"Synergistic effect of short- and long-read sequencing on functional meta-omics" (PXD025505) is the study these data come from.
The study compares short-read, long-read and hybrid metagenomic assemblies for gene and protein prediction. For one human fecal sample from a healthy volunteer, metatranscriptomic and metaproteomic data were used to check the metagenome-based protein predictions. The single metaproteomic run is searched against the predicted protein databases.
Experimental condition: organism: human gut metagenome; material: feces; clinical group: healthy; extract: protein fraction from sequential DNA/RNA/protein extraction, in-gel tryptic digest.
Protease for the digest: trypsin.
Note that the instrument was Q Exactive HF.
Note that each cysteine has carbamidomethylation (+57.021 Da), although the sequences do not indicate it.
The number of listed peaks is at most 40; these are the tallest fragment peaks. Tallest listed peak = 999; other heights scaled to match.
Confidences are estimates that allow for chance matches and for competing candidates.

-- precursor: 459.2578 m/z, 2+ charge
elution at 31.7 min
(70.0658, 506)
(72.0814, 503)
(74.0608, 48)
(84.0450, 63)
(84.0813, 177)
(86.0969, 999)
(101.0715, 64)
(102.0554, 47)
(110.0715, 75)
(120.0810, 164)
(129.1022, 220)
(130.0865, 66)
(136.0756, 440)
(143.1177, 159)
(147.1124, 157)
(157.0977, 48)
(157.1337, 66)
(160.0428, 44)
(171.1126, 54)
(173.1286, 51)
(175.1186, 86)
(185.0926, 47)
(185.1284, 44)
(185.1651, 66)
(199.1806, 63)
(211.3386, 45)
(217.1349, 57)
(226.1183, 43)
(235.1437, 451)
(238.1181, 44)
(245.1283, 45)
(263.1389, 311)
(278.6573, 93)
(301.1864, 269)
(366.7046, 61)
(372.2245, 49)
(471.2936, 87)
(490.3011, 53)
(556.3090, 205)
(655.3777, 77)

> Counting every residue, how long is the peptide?
9 residues in total.

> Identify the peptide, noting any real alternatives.
  YVVPSAPGK, probability 99%

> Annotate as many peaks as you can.
70.0658 Imm-P
72.0814 Imm-V
235.1437 a2+
136.0756 Imm-Y
263.1389 b2+
301.1864 y3+
129.1022 y1-H2O+
556.3090 y6+
84.0813 Imm-K-NH3
147.1124 y1+
278.6573 y6++
655.3777 y7+
130.0865 y1-NH3+
372.2245 y4+
157.0977 int. PS-CO
185.0926 int. PS
245.1283 b2-H2O+
226.1183 int. APG

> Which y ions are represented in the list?
y1, y3, y4, y6 and y7.

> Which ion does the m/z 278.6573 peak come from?
The peak at m/z 278.6573 belongs to y6++, i.e. the last 6 residues (PSAPGK), charge 2+.

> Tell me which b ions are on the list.
b2.